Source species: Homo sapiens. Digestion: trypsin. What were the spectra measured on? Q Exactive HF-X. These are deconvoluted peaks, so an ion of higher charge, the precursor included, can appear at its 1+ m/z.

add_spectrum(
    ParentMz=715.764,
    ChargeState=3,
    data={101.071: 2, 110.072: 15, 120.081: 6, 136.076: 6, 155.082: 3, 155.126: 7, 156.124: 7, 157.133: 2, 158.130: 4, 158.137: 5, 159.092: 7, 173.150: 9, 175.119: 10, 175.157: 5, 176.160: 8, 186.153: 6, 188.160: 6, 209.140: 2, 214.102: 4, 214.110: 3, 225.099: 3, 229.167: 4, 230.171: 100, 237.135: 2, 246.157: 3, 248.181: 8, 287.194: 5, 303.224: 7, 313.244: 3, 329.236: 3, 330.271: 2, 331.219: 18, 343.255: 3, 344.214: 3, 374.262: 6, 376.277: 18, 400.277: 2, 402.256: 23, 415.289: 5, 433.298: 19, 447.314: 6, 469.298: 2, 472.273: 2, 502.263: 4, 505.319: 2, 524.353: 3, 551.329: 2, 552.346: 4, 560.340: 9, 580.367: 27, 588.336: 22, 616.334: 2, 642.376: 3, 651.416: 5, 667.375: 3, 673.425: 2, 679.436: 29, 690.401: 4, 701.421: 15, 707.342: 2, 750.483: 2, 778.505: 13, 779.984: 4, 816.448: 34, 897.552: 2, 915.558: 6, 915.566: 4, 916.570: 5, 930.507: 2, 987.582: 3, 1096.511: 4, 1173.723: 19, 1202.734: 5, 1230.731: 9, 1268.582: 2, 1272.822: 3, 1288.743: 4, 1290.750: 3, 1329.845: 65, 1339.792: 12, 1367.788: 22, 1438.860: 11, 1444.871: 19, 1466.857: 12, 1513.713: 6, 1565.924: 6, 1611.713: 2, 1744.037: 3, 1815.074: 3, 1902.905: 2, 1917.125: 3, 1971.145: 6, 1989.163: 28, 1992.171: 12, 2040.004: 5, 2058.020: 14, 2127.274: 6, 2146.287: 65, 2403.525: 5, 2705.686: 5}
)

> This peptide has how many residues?
A total of 13 residues.

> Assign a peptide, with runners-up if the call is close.
(tmt)-TAWLDGK(tmt)HVVFGK(tmt) (99%)

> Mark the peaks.
- cleaved tag, 230.171
- y8, 1329.845
- b5, 816.448
- y4, 679.436
- y3, 580.367
- b2, 402.256
- b8, 1367.788
- b3, 588.336
- y9, 1444.871
- y2, 433.298
- y1, 376.277
- b1, 331.219
- imm. H, 110.072
- b4, 701.421
- y5, 778.505
- a8, 1339.792
- b9, 1466.857
- a9, 1438.860
- a3, 560.340
- b7, 1230.731
- imm. W, 159.092
- a1, 303.224
- imm. F, 120.081
- y6, 915.558
- b10, 1565.924
- a2, 374.262
- y2-H2O, 415.289
- a7, 1202.734
- GK(tmt)HV internal, 651.416
- GK(tmt)H internal, 552.346
- y12, 1815.074
- DGK(tmt)H internal, 667.375
- y7, 1272.822
- y11, 1744.037
- HV internal, 237.135
- HV-CO internal, 209.140
- a4, 673.425

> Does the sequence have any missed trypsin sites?
Missed after K7; count 1.

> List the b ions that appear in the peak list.
b1, b2, b3, b4, b5, b7, b8, b9 and b10.

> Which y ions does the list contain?
y1, y2, y3, y4, y5, y6, y7, y8, y9, y11 and y12.